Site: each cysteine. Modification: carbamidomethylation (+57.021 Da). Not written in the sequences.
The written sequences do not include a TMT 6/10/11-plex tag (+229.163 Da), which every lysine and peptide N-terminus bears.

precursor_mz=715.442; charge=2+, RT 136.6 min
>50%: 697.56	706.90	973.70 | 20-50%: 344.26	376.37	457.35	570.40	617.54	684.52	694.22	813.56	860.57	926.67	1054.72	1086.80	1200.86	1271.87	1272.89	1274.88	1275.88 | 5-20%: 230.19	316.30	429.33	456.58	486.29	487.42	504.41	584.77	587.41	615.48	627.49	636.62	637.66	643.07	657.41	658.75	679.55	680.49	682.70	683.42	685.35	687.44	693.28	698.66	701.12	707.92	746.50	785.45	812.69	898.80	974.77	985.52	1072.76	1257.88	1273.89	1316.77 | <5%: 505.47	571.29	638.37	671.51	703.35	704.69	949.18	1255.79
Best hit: LVQDQLQK
How sure: long shot
Not ruled out: NILDQLQK, long shot; NILDQQLK, long shot
Peak assignments (top candidate):
- 706.90: precursor-H2O++
- 813.56: b5+
- 860.57: y5+
- 617.54: y3+
- 1054.72: b7+
- 570.40: b3+
- 926.67: b6+
- 376.37: y1+
- 504.41: y2+
- 487.42: y2-NH3+
- 657.41: a4+
- 571.29: b3+ M+1
- 505.47: y2+ M+1

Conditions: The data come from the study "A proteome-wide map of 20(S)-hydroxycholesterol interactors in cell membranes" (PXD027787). Taxon: Mus musculus. Experimental condition: strain: NIH3T3; material: cell lysate; extract: biotinylated 20(S)-hydroxycholesterol probe pulldown; method: TMT10plex labelling, real-time search. The peptides result from digestion with trypsin. Ion dissociation was performed by CID. Fragment tolerance: 0.5 m/z.